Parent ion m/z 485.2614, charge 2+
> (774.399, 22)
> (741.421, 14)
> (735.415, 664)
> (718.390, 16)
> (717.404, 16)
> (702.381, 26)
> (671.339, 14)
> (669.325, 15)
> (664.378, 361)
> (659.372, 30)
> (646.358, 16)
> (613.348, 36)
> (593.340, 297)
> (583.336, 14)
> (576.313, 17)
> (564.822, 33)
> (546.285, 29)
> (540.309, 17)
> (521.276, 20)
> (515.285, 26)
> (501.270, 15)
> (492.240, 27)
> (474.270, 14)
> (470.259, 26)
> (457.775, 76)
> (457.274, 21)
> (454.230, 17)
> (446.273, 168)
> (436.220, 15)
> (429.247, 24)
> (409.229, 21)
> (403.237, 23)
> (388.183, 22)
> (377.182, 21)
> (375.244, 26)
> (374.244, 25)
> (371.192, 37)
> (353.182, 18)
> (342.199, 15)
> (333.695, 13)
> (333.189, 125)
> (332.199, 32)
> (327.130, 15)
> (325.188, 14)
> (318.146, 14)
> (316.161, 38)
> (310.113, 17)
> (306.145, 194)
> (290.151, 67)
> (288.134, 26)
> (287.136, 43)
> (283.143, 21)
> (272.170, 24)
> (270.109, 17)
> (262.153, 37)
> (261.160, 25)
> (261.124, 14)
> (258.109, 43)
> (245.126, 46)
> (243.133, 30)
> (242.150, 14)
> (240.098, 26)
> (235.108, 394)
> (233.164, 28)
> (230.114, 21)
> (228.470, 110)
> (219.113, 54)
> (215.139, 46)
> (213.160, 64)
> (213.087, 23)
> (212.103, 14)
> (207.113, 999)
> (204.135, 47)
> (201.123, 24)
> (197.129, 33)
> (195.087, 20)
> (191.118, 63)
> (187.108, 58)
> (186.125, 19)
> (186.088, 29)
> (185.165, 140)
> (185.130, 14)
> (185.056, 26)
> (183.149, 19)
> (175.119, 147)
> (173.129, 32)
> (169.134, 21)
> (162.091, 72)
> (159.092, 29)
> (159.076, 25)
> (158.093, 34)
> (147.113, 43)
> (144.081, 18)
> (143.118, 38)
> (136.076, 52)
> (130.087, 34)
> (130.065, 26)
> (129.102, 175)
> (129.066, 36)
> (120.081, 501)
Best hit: SFAAFLASR - 0.99
Calculated mass: 968.5080 Da; Explained intensity: 66%; Cleavages seen: 7 of 8; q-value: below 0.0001; Protein's organism: Homo sapiens; Observed mass: 968.508 Da; Order not fixed by the main ion series: S1-F2
Peak identities:
120.08: imm F
158.09: y(1)-NH3
159.08: int(AS)
175.12: y(1)
185.13: int(LA)
191.12: int(FA-CO)
207.11: a(2)
219.11: int(FA)
233.16: int(FL-CO)
235.11: b(2)
245.13: y(2)-NH3
261.16: int(FL)
262.15: y(2)
288.13: b(3)-H2O
290.15: int(FAA)
306.15: b(3)
316.16: y(3)-NH3
332.20: int(AFL)
333.19: y(3)
377.18: b(4)
403.24: int(AAFL)
429.25: y(4)-NH3
446.27: y(4)
576.31: y(5)-NH3
593.34: y(5)
664.38: y(6)
717.40: y(7)-H2O
718.39: y(7)-NH3
735.42: y(7)

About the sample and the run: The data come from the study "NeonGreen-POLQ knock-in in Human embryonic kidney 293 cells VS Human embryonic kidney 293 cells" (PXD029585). Sample origin: Homo sapiens. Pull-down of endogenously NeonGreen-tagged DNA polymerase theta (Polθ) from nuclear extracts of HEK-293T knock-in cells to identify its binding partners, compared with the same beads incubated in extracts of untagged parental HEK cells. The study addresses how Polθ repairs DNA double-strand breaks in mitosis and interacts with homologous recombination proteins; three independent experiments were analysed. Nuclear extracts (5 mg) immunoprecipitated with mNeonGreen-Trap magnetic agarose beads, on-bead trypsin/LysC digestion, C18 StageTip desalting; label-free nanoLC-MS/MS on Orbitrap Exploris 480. Recorded for this sample: strain: HEK-293T; material: nuclear extract; extract: mNeonGreen-Trap immunoprecipitation. Proteins were digested with trypsin. Fragment spectra were generated by HCD and measured on Orbitrap Exploris 480.